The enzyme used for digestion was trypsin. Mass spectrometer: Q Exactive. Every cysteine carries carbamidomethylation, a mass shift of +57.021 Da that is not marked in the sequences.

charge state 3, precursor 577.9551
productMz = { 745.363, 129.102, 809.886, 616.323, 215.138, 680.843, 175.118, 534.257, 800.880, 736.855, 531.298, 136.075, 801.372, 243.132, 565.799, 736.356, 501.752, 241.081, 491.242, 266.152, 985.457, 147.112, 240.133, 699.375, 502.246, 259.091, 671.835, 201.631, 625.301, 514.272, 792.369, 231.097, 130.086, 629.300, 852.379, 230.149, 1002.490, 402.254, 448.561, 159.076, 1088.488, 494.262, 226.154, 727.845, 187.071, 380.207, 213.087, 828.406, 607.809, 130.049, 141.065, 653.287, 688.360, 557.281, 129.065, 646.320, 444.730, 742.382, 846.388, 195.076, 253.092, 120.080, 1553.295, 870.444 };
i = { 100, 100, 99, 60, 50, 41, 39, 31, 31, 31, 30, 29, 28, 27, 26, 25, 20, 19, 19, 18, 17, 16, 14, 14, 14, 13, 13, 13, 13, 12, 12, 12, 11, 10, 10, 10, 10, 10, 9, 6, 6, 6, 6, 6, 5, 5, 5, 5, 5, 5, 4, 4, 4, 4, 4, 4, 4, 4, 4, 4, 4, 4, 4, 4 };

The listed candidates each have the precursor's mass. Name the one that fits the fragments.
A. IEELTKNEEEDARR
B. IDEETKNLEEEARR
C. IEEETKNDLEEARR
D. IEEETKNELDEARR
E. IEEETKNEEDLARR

The answer is IEEETKNELDEARR, option D.

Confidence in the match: firm, 99%
Peak identities:
175.118,y1
201.631,y3 2+
213.087,int ET-H2O
215.138,a2
230.149,int TK
231.097,int ET
241.081,int EE-H2O
243.132,b2
259.091,int EE
266.152,y4 2+
380.207,y6 2+
402.254,y3
444.730,y7 2+
501.752,y8 2+
514.272,y4-NH3
531.298,y4
557.281,y9-NH3 2+
565.799,y9 2+
607.809,y10-NH3 2+
616.323,y10 2+
629.300,y5-NH3
646.320,y5
671.835,y11-H2O 2+
680.843,y11 2+
736.356,y12-H2O 2+
736.855,y12-NH3 2+
742.382,y6-NH3
745.363,y12 2+
800.880,y13-H2O 2+
801.372,y13-NH3 2+
809.886,y13 2+
870.444,y7-H2O
985.457,y8-NH3
1002.490,y8